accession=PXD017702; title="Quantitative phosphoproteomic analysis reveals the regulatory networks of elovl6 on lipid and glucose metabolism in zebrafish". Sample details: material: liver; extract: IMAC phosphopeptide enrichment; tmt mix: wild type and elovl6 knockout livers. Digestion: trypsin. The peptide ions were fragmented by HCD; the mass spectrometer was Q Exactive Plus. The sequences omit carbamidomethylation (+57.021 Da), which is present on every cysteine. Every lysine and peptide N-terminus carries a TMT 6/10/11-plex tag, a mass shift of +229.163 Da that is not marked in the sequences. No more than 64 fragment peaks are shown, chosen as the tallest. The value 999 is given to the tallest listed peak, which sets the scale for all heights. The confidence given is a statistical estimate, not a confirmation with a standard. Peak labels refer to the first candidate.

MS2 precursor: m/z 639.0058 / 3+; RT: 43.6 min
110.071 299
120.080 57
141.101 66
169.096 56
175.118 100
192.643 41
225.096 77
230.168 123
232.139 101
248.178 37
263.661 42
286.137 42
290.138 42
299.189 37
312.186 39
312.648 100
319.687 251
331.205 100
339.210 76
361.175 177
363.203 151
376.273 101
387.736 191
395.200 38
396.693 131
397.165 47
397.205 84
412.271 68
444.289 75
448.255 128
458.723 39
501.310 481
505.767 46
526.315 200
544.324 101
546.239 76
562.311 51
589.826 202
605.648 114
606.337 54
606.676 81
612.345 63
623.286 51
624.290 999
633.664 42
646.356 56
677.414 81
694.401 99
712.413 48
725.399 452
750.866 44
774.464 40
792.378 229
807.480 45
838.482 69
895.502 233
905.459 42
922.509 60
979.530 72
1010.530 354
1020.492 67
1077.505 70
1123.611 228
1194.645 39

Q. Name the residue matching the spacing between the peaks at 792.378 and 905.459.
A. A gap of 113.081 fits leucine or isoleucine (L/I), residue mass 113.084.

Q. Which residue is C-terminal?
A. Arginine, written R.

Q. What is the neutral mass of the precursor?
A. Neutral mass = 3 × (m/z − 1.00728) = 1913.996 Da.

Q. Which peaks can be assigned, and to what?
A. {"y1+": 175.118, "y2+": 232.139, "y3+": 331.205, "y4+": 444.289, "y5+": 501.310, "y6++": 319.687, "y7+": 725.399, "y7++": 363.203, "y8+": 838.482, "y9+": 895.502, "y9++": 448.255, "y10+": 1010.530, "y10++": 505.767, "y11+": 1123.611, "y11++": 562.311, "y12+": 1194.645, "y13++": 646.356, "b1+": 397.165, "b3+": 624.290, "b5+": 792.378, "b6+": 905.459, "b7+": 1020.492, "b8+": 1077.505, "b2-H3PO4+": 412.271, "b3-H3PO4+": 526.315, "b5-H3PO4+": 694.401, "b6-H3PO4+": 807.480, "b7-H3PO4+": 922.509, "b8-H3PO4+": 979.530, "prec-H3PO4+++": 606.337, "PA-CO internal": 141.101, "PA internal": 169.096, "SH internal": 225.096, "LDG internal": 286.137, "GLSH internal": 395.200, "PALD internal": 397.205, "immonium H": 110.071, "cleaved tag": 230.168, "prec-H3PO4+++ M+1": 606.676}

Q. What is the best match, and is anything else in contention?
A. S(+79.97)LNPALDGLSHGLVGR - 99%

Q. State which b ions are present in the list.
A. b1, b3, b5, b6, b7 and b8.

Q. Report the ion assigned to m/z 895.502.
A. Assignment for m/z 895.502: y9+, i.e. the last 9 residues (GLSHGLVGR), charge 1+.

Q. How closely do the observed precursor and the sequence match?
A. Calc. m/z 639.0048, error +1.5 ppm.